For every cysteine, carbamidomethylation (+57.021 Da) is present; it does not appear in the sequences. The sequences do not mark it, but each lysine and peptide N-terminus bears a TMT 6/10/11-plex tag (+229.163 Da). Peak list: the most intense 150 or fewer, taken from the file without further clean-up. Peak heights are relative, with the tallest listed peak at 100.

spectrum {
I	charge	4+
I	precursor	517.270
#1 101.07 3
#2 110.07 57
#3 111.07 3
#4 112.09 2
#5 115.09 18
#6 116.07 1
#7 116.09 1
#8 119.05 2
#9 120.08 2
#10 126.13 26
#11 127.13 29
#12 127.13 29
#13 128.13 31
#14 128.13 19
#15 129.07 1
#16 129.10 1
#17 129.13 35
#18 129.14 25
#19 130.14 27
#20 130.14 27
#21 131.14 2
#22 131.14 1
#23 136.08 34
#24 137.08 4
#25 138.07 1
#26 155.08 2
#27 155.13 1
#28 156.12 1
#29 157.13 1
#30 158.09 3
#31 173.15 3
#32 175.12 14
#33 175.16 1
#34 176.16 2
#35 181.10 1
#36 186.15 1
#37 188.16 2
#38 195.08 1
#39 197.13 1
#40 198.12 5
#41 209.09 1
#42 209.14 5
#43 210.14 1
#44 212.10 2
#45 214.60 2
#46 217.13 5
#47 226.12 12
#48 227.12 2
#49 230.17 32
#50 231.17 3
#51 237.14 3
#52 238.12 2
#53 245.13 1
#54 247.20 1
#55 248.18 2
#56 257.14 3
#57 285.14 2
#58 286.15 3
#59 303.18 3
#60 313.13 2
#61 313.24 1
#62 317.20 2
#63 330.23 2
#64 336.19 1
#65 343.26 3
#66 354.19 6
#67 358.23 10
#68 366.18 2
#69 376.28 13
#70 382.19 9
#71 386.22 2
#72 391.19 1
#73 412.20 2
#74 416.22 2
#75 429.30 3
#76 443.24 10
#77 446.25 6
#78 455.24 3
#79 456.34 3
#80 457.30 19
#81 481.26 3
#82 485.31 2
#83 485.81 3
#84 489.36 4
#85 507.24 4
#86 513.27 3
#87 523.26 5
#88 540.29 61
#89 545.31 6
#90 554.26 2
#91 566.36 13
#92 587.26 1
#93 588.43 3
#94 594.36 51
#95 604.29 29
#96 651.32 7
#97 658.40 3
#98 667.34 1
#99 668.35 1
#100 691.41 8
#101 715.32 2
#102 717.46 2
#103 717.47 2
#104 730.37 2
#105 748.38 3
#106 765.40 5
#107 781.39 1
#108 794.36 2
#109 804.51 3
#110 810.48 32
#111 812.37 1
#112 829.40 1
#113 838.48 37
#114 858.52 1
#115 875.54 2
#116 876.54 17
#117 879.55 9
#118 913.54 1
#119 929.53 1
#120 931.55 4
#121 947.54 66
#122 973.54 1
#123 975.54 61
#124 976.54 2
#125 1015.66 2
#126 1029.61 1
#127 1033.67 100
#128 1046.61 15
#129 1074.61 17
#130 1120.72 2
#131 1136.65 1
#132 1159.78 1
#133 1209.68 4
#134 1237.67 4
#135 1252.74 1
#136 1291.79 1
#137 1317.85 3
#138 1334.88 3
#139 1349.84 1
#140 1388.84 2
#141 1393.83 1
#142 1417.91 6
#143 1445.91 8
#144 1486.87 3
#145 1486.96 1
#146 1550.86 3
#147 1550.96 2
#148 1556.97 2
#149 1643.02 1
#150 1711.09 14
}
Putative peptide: QVHPFHVYPQPGM(ox)QR (high, 99%)
Elemental formula: C91[13C]4H141N26[15N]O23S
Calculated monoisotopic mass: 2065.0519 Da
Intensity explained: 70%
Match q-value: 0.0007
Protein: BAG family molecular chaperone regulator 3 (BAG3, O95817)
Organism: Homo sapiens
Measured neutral mass: 2065.051 Da
Matched peaks: 175.12 y_1 | 303.18 y_2 | 507.24 y_4 | 604.29 y_5 | 829.40 y_7 | 358.23 b_1 | 457.30 b_2 | 594.36 b_3 | 691.41 b_4 | 838.48 b_5 | 975.54 b_6 | 1074.61 b_7 | 1237.67 b_8 | 158.09 y_1-17 | 286.15 y_2-17 | 386.22 y_3-64 | 443.24 y_4-64 | 540.29 y_5-64 | 587.26 y_5-17 | 668.35 y_6-64 | 715.32 y_6-17 | 765.40 y_7-64 | 812.37 y_7-17 | 330.23 a_1 | 429.30 a_2 | 566.36 a_3 | 810.48 a_5 | 947.54 a_6 | 1046.61 a_7 | 1209.68 a_8 | 382.19 HPF internal | 481.26 VHPF internal | 101.07 Q immonium | 110.07 H immonium | 112.09 R-17 immonium | 120.08 F immonium | 136.08 Y immonium | 230.17 intact tag | 126.13 reporter ion | 127.13 reporter ion | 127.13 reporter ion | 128.13 reporter ion | 128.13 reporter ion | 129.13 reporter ion | 129.14 reporter ion | 130.14 reporter ion | 130.14 reporter ion | 131.14 reporter ion | 131.14 reporter ion | 111.07 H immonium 13C | 137.08 Y immonium 13C | 231.17 intact tag 13C | 976.54 b_6 13C

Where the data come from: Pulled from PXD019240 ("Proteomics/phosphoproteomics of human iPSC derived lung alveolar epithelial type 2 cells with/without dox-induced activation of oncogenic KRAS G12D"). Organism of origin: Homo sapiens. Conditions of this sample: strain: iPSC line with NKX2-1 GFP and SFTPC tdTomato reporters; material: iPSC-derived alveolar epithelial type 2 cells; genotype: doxycycline-inducible KRAS G12D in AAVS1; extract: whole proteome; tmt mix: doxycycline vs vehicle. Digestion enzyme: trypsin. The experiment used Q Exactive HF-X as its mass spectrometer. Peaks come from MaxQuant's processed lists, in which most multiply charged fragments are given as 1+.